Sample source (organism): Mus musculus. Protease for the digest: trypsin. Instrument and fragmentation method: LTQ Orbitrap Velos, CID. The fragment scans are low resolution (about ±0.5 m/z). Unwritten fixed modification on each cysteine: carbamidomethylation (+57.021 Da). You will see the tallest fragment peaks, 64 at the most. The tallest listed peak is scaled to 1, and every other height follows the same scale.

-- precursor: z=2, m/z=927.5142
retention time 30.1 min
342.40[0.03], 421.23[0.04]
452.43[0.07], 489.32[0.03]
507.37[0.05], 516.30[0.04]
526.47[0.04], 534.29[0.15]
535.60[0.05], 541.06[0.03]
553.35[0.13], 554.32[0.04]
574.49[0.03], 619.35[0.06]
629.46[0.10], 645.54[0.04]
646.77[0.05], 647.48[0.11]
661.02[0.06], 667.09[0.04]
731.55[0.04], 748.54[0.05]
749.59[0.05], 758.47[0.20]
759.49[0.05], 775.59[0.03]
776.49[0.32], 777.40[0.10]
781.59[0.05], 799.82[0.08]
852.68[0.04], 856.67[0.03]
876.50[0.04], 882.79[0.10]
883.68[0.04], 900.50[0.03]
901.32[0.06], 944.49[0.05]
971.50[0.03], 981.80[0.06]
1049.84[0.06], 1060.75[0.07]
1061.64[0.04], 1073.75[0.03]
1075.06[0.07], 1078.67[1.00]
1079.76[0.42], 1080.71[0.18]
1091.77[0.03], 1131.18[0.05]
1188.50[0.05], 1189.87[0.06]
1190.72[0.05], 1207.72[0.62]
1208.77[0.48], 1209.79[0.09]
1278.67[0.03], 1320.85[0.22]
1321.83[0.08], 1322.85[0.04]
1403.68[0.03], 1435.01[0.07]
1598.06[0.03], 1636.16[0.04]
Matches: {"FASDLIEPVTLDTPLSK[Label:13C(6)15N(2)]": "99%"}
Calculated mass: 1852.9913 Da; Intensity explained: 72%; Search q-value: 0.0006; Source protein: Telomere-associated protein RIF1 (Rif1, Q6PR54); Position in protein: 2347-2363; Order taken from the database: F1-D4, L11-D12, P14-K17
Assigned peaks: {"b4": 421.23, "y4": 452.43, "b5-18": 516.30, "b5": 534.29, "y5": 553.35, "y5 iso1": 554.32, "a6": 619.35, "b6-18": 629.46, "b6": 647.48, "y12^2": 661.02, "a7": 748.54, "b7-18": 758.47, "b7": 776.49, "b7 iso1": 777.40, "y7": 781.59, "y8": 882.79, "y8 iso1": 883.68, "y9": 981.80, "y10-18": 1060.75, "b10": 1073.75, "y10": 1078.67, "y10 iso1": 1079.76, "y11": 1207.72, "y11 iso1": 1208.77, "y12": 1320.85, "y12 iso1": 1321.83}